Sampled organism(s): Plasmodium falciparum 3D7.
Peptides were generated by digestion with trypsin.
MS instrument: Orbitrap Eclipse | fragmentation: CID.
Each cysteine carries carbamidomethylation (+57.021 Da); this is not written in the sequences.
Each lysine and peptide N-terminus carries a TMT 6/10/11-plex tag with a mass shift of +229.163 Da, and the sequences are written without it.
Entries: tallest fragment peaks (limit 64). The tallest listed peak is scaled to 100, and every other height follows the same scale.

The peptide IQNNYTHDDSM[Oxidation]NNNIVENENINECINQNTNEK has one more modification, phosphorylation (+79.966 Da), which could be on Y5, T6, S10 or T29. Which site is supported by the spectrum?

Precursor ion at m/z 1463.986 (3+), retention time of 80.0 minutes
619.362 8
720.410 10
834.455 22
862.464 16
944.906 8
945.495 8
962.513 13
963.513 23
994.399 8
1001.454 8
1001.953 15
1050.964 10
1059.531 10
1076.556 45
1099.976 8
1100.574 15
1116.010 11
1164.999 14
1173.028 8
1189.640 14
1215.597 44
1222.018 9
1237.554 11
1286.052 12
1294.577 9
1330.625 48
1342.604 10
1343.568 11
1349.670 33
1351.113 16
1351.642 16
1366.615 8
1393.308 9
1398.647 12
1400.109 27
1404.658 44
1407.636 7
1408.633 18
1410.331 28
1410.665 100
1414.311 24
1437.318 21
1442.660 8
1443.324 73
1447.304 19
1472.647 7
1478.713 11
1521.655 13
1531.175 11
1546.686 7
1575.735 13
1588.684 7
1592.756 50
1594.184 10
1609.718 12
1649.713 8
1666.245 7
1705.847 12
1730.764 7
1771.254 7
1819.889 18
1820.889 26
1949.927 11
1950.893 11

Supporting ion data: b(6) at 963.513, b(8) at 1215.597 and b(9) at 1330.625. Fit: S10, not T6. Looking at b(6) at 963.513, b(8) at 1215.597 and b(9) at 1330.625, the match is with S10, not with Y5. Take y(7) at 1076.556, y(9) at 1349.670 and y(11) at 1592.756: this evidence fits S10 and not T29. S10 is the site: IQNNYTHDDS[Phospho]M[Oxidation]NNNIVENENINECINQNTNEK.

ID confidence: 99%
Ions assigned:
  619.362 y(3)
  720.410 y(4)
  834.455 y(5)
  862.464 b(5)
  944.906 b(14)-H3PO4(2+)
  945.495 b(6)-H2O
  962.513 y(6)
  963.513 b(6)
  1001.454 b(15)-H3PO4(2+)
  1001.953 b(15)-H3PO4(2+) iso1
  1059.531 y(7)-NH3
  1076.556 y(7)
  1099.976 b(16)(2+)
  1100.574 b(7)
  1189.640 y(8)
  1215.597 b(8)
  1330.625 b(9)
  1349.670 y(9)
  1407.636 b(22)-H3PO4(2+)
  1442.660 precursor-CH4SO(3+)
  1478.713 y(10)
  1521.655 y(23)-H2O(2+)
  1546.686 b(11)-H3PO4
  1575.735 y(11)-NH3
  1592.756 y(11)
  1705.847 y(12)
  1819.889 y(13)
  1820.889 y(13) iso1